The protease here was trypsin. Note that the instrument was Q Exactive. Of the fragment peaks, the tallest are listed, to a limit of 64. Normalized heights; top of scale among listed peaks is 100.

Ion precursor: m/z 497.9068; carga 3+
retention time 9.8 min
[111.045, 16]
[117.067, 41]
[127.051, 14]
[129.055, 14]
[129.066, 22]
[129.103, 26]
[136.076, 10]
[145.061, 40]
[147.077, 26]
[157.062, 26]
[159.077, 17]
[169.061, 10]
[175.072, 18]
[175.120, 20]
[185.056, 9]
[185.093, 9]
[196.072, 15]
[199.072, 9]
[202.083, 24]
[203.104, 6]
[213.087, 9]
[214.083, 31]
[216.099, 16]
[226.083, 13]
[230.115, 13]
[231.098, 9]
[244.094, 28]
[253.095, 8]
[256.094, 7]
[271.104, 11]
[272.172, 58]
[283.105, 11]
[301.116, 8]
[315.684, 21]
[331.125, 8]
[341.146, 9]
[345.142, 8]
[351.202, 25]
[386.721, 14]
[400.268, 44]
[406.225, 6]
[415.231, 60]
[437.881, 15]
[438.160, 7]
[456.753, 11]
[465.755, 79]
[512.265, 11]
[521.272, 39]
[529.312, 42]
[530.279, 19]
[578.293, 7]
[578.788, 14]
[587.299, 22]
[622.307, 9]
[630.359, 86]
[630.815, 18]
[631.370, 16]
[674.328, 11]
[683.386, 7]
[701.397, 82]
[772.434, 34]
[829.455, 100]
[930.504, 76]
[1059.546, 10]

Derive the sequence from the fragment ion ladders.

Precursor m/z 497.9068 at 3+ works out to 1490.699 Da neutral mass.

y series, reading in from the C-terminus, initial value water plus a proton (19.018):
y1 175.120: +156.102 = R
y2 272.172: +97.052 = P
y3 400.268: +128.096 = K
y4 529.312: +129.044 = E
y5 630.359: +101.047 = T
y6 701.397: +71.038 = A
y7 772.434: +71.037 = A
y8 829.455: +57.021 = G
y9 930.504: +101.049 = T
y10 1059.546: +129.042 = E
From the last y ion to the intact peptide (MH+): 432.16 = a gap of unknown composition

From these steps alone: <gap 432.16>ETGAATEKPR.

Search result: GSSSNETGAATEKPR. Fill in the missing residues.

Gap 432.16 -> GSSSN (432.160)
Peptide mass: 1490.696 Da (calculated).

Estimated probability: 0.99
Ions assigned:
a2: 117.067
b2-H2O: 127.051
int. GA: 129.066
b2: 145.061
int. SS-CO: 147.077
int. SS-H2O: 157.062
int. TG: 159.077
int. SS: 175.072
y1: 175.120
int. SN: 202.083
int. ET-CO: 203.104
int. ET-H2O: 213.087
b3-H2O: 214.083
int. NE-CO: 216.099
int. NE-H2O: 226.083
int. TGA: 230.115
int. ET: 231.098
int. NE: 244.094
y2: 272.172
b4-H2O: 301.116
y5^2+: 315.684
int. SNE: 331.125
int. NET: 345.142
y6^2+: 351.202
y7^2+: 386.721
y3: 400.268
y8-H2O^2+: 406.225
y8^2+: 415.231
y9-H2O^2+: 456.753
y9^2+: 465.755
y10-H2O^2+: 521.272
y4: 529.312
y10^2+: 530.279
y11-H2O^2+: 578.293
y11-NH3^2+: 578.788
y11^2+: 587.299
y12-NH3^2+: 622.307
y5: 630.359
y12^2+: 630.815
y13^2+: 674.328
y6-H2O: 683.386
y6: 701.397
y7: 772.434
y8: 829.455
y9: 930.504
y10: 1059.546